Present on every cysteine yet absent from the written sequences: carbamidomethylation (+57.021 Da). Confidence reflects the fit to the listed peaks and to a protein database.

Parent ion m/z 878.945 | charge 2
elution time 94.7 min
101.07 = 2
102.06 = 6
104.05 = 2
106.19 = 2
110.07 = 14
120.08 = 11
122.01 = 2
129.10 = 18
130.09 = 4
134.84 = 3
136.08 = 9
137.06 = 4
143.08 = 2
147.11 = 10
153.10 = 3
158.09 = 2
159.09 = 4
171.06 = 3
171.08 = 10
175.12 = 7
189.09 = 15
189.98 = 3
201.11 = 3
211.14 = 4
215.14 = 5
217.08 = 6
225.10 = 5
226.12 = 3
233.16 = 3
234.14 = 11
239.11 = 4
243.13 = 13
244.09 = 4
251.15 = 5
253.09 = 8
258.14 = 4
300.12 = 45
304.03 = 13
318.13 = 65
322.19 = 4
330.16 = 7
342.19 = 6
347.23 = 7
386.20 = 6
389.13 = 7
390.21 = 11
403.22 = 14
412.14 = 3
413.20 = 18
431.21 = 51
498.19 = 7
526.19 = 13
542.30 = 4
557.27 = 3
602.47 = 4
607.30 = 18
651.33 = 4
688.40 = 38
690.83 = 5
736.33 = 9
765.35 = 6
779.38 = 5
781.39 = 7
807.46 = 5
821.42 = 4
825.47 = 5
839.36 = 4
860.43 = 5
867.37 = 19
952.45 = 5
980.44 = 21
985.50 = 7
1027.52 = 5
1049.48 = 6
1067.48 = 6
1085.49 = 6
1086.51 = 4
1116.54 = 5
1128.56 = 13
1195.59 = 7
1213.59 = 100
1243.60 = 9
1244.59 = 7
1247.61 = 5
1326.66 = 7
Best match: TSELIPMCHPLMLSK [confident]
Modifications: only the fixed ones
Formula: C76H129N19O22S3
Calculated mass: 1755.8722 Da
Intensity explained: 66%
Backbone bonds with an ion: 11 of 14
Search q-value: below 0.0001
Protein: Cyclic pyranopterin monophosphate synthase (moaC, A0AAI8MMF1)
Protein positions: 68-82
Fragment matches:
* 102.06 = E immonium
* 104.05 = M immonium
* 110.07 = H immonium
* 129.10 = y1-H2O
* 130.09 = y1-NH3
* 147.11 = y1
* 171.08 = b2-H2O
* 189.09 = b2
* 211.14 = internal IP
* 215.14 = internal EL-CO
* 217.08 = internal SE
* 234.14 = y2
* 243.13 = internal EL
* 300.12 = b3-H2O
* 318.13 = b3
* 330.16 = internal SEL
* 342.19 = internal IPM
* 347.23 = y3
* 389.13 = internal PMC
* 403.22 = a4
* 413.20 = b4-H2O
* 431.21 = b4
* 526.19 = internal PMCH
* 542.30 = internal PLMLS
* 607.30 = y10 2+
* 688.40 = y6
* 736.33 = internal PMCHPL
* 807.46 = y7-H2O
* 825.47 = y7
* 985.50 = y8
* 1116.54 = y9
* 1195.59 = y10-H2O
* 1213.59 = y10
* 1326.66 = y11

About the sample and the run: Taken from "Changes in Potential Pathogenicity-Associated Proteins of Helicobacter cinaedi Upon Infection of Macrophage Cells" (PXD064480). The biological material was derived from Helicobacter cinaedi CCUG 18818 = ATCC BAA-847. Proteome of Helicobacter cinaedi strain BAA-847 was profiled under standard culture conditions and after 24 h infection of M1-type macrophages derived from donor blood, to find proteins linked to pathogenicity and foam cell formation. Conditions of this sample: strain: ATCC BAA-847. The proteins underwent trypsin digestion. The spectra were recorded on Q Exactive HF.